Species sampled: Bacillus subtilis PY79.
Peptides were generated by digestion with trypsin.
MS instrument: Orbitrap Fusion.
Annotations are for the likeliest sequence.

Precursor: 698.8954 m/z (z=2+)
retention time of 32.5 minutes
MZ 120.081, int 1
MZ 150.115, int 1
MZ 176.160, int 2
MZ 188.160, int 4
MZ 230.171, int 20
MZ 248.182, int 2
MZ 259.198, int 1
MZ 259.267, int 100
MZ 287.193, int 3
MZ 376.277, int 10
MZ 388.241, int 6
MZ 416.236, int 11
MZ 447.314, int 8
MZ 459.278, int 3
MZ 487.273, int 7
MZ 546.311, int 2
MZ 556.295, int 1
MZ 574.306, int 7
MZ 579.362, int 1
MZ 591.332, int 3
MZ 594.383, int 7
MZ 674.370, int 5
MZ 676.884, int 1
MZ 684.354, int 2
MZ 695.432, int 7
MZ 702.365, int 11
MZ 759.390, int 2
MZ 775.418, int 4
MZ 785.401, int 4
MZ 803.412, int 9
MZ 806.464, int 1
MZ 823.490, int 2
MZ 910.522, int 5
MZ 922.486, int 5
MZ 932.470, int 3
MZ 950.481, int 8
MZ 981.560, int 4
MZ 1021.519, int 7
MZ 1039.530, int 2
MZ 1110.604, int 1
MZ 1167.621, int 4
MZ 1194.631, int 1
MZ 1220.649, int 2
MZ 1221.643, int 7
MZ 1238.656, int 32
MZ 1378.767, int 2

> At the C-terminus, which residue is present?
Lysine [K].

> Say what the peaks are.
{"y1": 376.277, "y2": 447.314, "y3": 594.383, "y4": 695.432, "y5": 823.490, "y6": 910.522, "y7": 981.560, "y8": 1110.604, "b1": 287.193, "b2": 416.236, "b3": 487.273, "b4": 574.306, "b5": 702.365, "b6": 803.412, "b7": 950.481, "b8": 1021.519, "y5-NH3": 806.464, "b4-H2O": 556.295, "b5-H2O": 684.354, "b6-H2O": 785.401, "b7-H2O": 932.470, "a1": 259.198, "a2": 388.241, "a3": 459.278, "a4": 546.311, "a5": 674.370, "a6": 775.418, "a7": 922.486, "immonium F": 120.081, "cleaved tag": 230.171}

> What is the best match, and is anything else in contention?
{"(+229.16)-GEASQTFAK(+229.16)": "near certain"}

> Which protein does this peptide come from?
Putative pre-16S rRNA nuclease (yrrK, O34634), residues 73 to 81.

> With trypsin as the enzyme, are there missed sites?
It has none.